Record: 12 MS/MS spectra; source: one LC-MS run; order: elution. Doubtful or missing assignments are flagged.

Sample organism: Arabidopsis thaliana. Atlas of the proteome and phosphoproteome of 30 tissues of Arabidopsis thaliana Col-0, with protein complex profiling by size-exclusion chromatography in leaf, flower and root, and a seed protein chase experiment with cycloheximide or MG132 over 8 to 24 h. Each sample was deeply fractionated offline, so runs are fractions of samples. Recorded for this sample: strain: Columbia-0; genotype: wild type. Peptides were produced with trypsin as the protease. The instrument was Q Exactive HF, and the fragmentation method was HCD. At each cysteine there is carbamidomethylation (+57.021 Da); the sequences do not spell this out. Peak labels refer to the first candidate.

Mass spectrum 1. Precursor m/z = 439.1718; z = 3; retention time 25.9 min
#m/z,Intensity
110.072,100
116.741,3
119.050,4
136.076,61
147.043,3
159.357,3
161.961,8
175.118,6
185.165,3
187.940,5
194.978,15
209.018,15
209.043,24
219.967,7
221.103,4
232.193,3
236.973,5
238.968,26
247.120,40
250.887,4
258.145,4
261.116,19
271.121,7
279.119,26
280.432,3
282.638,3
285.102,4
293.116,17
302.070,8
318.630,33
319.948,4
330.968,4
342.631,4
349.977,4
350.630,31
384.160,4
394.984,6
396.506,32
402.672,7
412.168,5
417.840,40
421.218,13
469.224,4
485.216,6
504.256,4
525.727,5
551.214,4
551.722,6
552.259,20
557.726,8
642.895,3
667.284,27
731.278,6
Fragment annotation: 110.072 Imm-H; 136.076 Imm-Y; 175.118 y1; 221.103 b2-CH4SO; 285.102 b2; 293.116 b4²⁺; 350.630 b5²⁺; 417.840 parent-CH4SO³⁺; 421.218 y3-CH4SO; 485.216 y3; 552.259 y4-CH4SO; 667.284 y5-CH4SO; 731.278 y5
Proposed sequence: HM(+15.99)YHDMYM(+15.99)R (confidence 55%) or HM(+15.99)YHDM(+15.99)YMR (confidence 40%)
Localization is not certain.
Observed mass: 1314.494 Da

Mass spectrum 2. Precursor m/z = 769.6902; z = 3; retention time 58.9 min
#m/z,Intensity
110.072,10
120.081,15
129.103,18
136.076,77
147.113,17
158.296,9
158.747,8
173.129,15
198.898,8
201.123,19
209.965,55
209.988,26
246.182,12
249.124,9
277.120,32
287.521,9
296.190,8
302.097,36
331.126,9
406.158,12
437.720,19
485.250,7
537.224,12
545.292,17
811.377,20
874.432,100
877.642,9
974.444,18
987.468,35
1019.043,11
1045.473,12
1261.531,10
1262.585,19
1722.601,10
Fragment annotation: 110.072 Imm-H; 129.103 y1-H2O; 136.076 Imm-Y; 147.113 y1; 246.182 y2; 437.720 y8²⁺; 811.377 b8; 874.432 y8; 974.444 b9; 1045.473 b10; 1262.585 y12
Proposed sequence: YLHDGGPAYATGTEPMAEEAVK (confidence 90%)
Mods: none; Matched intensity: 46%; Bond coverage: 6 of 21; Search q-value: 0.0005; Observed mass: 2306.049 Da

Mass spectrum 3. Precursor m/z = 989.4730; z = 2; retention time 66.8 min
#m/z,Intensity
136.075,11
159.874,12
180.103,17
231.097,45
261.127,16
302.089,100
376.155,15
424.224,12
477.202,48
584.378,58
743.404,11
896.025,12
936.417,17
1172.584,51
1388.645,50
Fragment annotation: 231.097 internal ET; 261.127 b2; 376.155 b3; 477.202 b4; 584.378 y5; 1172.584 y11; 1388.645 y13
Proposed sequence: LM(+15.99)DTLSEGGEDETPLQVK (confidence 90%)
Mods: oxidation on M2; Matched intensity: 59%; Bond coverage: 6 of 17; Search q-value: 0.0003; Observed mass: 1976.931 Da

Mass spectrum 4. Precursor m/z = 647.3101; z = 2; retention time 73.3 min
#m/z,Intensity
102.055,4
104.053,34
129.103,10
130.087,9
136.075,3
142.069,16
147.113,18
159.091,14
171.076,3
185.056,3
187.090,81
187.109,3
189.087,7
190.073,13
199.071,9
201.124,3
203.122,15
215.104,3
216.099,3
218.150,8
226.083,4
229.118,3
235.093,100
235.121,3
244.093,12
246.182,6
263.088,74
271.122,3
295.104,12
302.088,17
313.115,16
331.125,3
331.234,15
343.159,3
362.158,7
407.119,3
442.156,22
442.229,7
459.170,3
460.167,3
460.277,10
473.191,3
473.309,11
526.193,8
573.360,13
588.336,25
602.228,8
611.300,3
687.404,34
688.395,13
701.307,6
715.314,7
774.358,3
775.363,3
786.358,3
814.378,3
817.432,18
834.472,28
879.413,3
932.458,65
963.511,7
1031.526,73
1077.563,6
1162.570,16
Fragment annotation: 102.055 Imm-E; 104.053 Imm-M; 129.103 y1-H2O; 130.087 y1-NH3; 147.113 y1; 187.109 internal VD-CO; 201.124 y2-NH3; 215.104 internal VD; 218.150 y2; 229.118 internal DL; 235.093 a2; 263.088 b2; 331.234 y3; 362.158 b3; 459.170 b4-H2O; 460.277 y4; 473.191 internal DEDL; 573.360 y5; 688.395 y6; 817.432 y7; 932.458 y8; 1031.526 y9; 1162.570 y10
Proposed sequence: MMVDEDLELAK (confidence 99%)
Mods: none; Matched intensity: 54%; Bond coverage: 10 of 10; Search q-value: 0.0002; Observed mass: 1292.606 Da

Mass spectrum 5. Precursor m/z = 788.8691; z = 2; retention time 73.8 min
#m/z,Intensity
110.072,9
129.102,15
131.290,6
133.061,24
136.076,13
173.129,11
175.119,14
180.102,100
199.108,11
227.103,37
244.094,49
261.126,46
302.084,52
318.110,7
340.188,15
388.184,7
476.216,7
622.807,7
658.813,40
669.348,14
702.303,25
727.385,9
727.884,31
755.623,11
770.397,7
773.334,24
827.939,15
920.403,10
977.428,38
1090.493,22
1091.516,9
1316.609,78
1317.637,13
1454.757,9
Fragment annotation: 175.119 y1; 261.126 b2; 340.188 internal PEL; 476.216 y4; 658.813 y12²⁺; 702.303 y6; 773.334 y7; 920.403 y8; 977.428 y9; 1316.609 y12
Proposed sequence: LM(+15.99)PELGFAPEDADR (confidence 99%)
Mods: oxidation on M2; Matched intensity: 38%; Bond coverage: 7 of 13; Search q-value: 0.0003; Observed mass: 1575.724 Da

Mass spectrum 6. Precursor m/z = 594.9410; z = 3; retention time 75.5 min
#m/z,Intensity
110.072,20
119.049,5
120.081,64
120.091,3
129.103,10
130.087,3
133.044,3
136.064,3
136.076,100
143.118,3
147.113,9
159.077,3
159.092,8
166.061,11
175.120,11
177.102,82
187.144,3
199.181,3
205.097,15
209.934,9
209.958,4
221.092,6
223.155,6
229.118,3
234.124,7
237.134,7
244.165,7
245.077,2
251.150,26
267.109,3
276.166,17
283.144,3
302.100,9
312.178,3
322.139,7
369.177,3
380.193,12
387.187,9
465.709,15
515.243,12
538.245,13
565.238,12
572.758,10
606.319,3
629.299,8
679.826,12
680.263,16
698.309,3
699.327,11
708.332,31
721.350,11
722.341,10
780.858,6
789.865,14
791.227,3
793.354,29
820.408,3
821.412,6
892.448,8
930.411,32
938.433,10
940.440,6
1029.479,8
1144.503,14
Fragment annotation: 110.072 Imm-H; 120.081 Imm-F; 133.044 Imm-C(cam); 136.076 Imm-Y; 159.077 internal GT; 175.120 y1; 177.102 a2; 205.097 b2; 221.092 internal YG; 223.155 internal HL-CO; 229.118 internal ID; 237.134 internal VH; 251.150 internal HL; 276.166 y2; 322.139 internal YGT; 387.187 internal GTID; 465.709 y7²⁺; 515.243 y8²⁺; 565.238 y4; 572.758 y9²⁺; 629.299 y10²⁺; 679.826 y11²⁺; 680.263 y5; 699.327 y12-H2O²⁺; 708.332 y12²⁺; 780.858 y13-H2O²⁺; 789.865 y13²⁺; 793.354 y6; 930.411 y7; 1029.479 y8; 1144.503 y9
Proposed sequence: GFYGTIDVHLDCETR (confidence 99%)
Mods: only the fixed ones; Matched intensity: 76%; Bond coverage: 12 of 14; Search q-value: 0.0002; From protein: Long chain base biosynthesis protein 1 (LCB1, Q94IB8); Species: Arabidopsis thaliana; Observed mass: 1781.801 Da

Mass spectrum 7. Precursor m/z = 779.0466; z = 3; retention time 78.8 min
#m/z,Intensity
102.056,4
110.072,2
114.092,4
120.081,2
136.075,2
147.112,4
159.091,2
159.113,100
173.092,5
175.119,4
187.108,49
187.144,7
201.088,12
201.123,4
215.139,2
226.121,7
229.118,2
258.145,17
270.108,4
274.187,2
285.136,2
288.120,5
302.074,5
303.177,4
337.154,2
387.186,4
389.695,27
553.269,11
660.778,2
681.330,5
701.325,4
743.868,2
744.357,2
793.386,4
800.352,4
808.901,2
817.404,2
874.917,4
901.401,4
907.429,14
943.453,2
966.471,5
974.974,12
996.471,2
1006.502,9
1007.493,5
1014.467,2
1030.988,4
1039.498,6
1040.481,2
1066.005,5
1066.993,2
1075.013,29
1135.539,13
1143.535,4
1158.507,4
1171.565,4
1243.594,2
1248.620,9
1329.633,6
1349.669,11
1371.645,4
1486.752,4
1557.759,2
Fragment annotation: 102.056 Imm-E; 110.072 Imm-H; 120.081 Imm-F; 136.075 Imm-Y; 159.113 a2; 173.092 internal AE-CO; 175.119 y1; 187.108 b2; 187.144 internal TI-CO; 201.088 internal AE; 201.123 internal SI; 215.139 internal TI; 226.121 internal PQ; 229.118 internal ID; 258.145 b3; 270.108 internal AES-H2O; 285.136 internal FH; 288.120 internal AES; 303.177 y3; 387.186 b4; 389.695 y7²⁺; 553.269 y5; 681.330 y6; 743.868 y13²⁺; 817.404 y14²⁺; 874.917 y15²⁺; 907.429 y8; 974.974 y17²⁺; 1006.502 y9; 1030.988 y18-NH3²⁺; 1039.498 y18²⁺; 1066.005 y19-H2O²⁺; 1075.013 y19²⁺; 1135.539 y10; 1248.620 y11; 1329.633 b12; 1349.669 y12
Proposed sequence: SVAESIDFHTIEVEPQYSGAR (confidence 99%)
Mods: none; Matched intensity: 83%; Bond coverage: 16 of 20; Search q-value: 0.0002; From protein: Serine/threonine-protein phosphatase 5 (At2g42810, A0A178VPU7); Species: Arabidopsis thaliana; Observed mass: 2334.118 Da

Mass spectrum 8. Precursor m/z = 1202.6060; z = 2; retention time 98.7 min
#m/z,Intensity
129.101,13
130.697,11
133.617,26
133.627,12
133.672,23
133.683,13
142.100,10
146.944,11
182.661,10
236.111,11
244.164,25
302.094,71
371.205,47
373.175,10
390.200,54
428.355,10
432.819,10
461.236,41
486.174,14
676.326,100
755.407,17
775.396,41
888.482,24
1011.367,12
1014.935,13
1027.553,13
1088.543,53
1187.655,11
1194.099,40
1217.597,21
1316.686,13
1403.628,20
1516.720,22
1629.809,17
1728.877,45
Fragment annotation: 129.101 y1-H2O; 371.205 b3; 373.175 y3-NH3; 390.200 y3; 461.236 y4; 676.326 y6; 755.407 b7; 775.396 y7; 888.482 y8; 1088.543 b10; 1194.099 parent-NH3²⁺; 1217.597 b11; 1316.686 y12; 1403.628 b13; 1516.720 b14; 1629.809 b15; 1728.877 b16
Proposed sequence: RVDEALAAFDEGEILVSQANEK (confidence 90%)
Mods: none; Matched intensity: 66%; Bond coverage: 10 of 21; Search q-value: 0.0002; Observed mass: 2403.197 Da

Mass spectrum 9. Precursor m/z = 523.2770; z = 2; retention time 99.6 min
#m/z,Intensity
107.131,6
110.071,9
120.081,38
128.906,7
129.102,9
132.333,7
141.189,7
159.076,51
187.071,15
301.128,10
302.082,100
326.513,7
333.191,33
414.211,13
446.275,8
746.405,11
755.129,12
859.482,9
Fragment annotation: 129.102 y1-H2O; 159.076 a2; 187.071 b2; 333.191 y2; 414.211 internal LNW; 446.275 y3; 859.482 y6
Proposed sequence: DALNWIWK (confidence 99%)
Mods: none; Matched intensity: 39%; Bond coverage: 3 of 7; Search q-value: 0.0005; Observed mass: 1044.539 Da

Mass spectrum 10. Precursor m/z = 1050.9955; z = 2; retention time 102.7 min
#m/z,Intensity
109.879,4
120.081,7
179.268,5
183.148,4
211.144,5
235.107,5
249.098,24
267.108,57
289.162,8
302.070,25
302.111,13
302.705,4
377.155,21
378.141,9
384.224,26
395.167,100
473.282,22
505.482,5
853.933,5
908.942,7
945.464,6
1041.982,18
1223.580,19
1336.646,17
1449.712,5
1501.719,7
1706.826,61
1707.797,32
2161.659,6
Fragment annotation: 120.081 Imm-F; 249.098 b2-H2O; 267.108 b2; 289.162 y3; 377.155 b3-H2O; 378.141 b3-NH3; 395.167 b3; 473.282 y5; 908.942 y16-H2O²⁺; 945.464 y9; 1041.982 parent-H2O²⁺; 1223.580 y11; 1336.646 y12; 1706.826 y15
Proposed sequence: EHQPCIIFMDEIDAIGGR (confidence 90%)
Mods: only the fixed ones; Matched intensity: 71%; Bond coverage: 7 of 17; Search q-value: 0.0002; Observed mass: 2099.976 Da

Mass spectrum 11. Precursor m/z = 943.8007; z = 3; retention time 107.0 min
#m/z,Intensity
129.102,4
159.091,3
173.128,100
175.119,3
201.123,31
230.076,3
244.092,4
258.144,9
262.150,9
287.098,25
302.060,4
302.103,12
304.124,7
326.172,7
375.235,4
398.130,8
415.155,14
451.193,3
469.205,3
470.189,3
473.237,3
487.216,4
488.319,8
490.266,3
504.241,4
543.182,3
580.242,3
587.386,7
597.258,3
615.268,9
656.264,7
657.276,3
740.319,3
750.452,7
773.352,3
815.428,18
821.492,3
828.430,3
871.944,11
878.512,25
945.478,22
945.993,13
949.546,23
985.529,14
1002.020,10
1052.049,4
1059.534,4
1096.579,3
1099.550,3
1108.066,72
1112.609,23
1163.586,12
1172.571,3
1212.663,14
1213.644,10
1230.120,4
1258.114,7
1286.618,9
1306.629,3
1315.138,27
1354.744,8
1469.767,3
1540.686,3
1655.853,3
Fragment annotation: 159.091 Imm-W; 173.128 a2; 175.119 y1; 201.123 b2; 230.076 internal DN; 244.092 internal DQ; 258.144 b3; 262.150 y2; 287.098 internal GGGD; 326.172 internal PDI; 375.235 y3; 469.205 b6-H2O; 473.237 internal PDIF; 487.216 b6; 488.319 y4; 587.386 y5; 597.258 b7-H2O; 615.268 b7; 750.452 y6; 821.492 y7; 828.430 y14²⁺; 871.944 y15²⁺; 878.512 y8; 945.478 y16²⁺; 949.546 y9; 1002.020 y17²⁺; 1059.534 y18²⁺; 1099.550 y19-NH3²⁺; 1108.066 y19²⁺; 1112.609 y10; 1163.586 y20-NH3²⁺; 1258.114 y22²⁺; 1286.618 y23²⁺; 1306.629 y24-NH3²⁺; 1315.138 y24²⁺; 1354.744 y12; 1469.767 y13; 1655.853 y14
Proposed sequence: SLGGGDQPDIFSWDNKYAGAYVLLSR (confidence 99%)
Mods: none; Matched intensity: 75%; Bond coverage: 22 of 25; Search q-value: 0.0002; Observed mass: 2828.380 Da

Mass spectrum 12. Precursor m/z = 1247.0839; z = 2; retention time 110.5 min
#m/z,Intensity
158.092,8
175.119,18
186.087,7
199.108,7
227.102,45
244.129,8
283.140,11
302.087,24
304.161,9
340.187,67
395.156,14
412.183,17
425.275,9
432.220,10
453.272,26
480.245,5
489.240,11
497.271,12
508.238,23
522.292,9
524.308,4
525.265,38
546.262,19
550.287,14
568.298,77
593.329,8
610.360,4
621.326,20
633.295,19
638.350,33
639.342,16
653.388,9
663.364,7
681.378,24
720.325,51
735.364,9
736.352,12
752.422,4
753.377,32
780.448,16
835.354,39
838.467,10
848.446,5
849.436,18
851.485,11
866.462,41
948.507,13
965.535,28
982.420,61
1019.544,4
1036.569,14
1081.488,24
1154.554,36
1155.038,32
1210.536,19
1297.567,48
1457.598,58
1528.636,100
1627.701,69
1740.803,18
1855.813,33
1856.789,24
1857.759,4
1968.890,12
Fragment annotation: 158.092 a2; 175.119 y1; 186.087 b2; 199.108 internal PE-CO; 227.102 internal PE; 283.140 b3; 304.161 y2; 340.187 internal PEL; 395.156 b4-NH3; 412.183 b4; 432.220 y4; 453.272 internal PELL; 489.240 y5; 497.271 a5; 508.238 b5-NH3; 525.265 b5; 546.262 y6; 568.298 internal PELLD; 610.360 a6; 621.326 b6-NH3; 633.295 y7; 638.350 b6; 681.378 internal PELLDI; 720.325 y8; 735.364 b7-H2O; 736.352 b7-NH3; 753.377 b7; 835.354 y9; 838.467 a8; 848.446 b8-H2O; 849.436 b8-NH3; 866.462 b8; 948.507 b9-NH3; 965.535 b9; 982.420 y10; 1019.544 b10-NH3; 1036.569 b10; 1081.488 y11; 1154.554 y22²⁺; 1210.536 y12; 1297.567 y13; 1457.598 y14; 1528.636 y15; 1627.701 y16; 1740.803 y17; 1855.813 y18; 1968.890 y19
Proposed sequence: NAPELLDIVACSEVFDSSGGGAER (confidence 99%)
Mods: only the fixed ones; Matched intensity: 86%; Bond coverage: 21 of 23; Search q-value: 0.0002; From protein: Cytosolic Fe-S cluster assembly factor NBP35 (NBP35, Q8H1Q2); Species: Arabidopsis thaliana; Observed mass: 2492.153 Da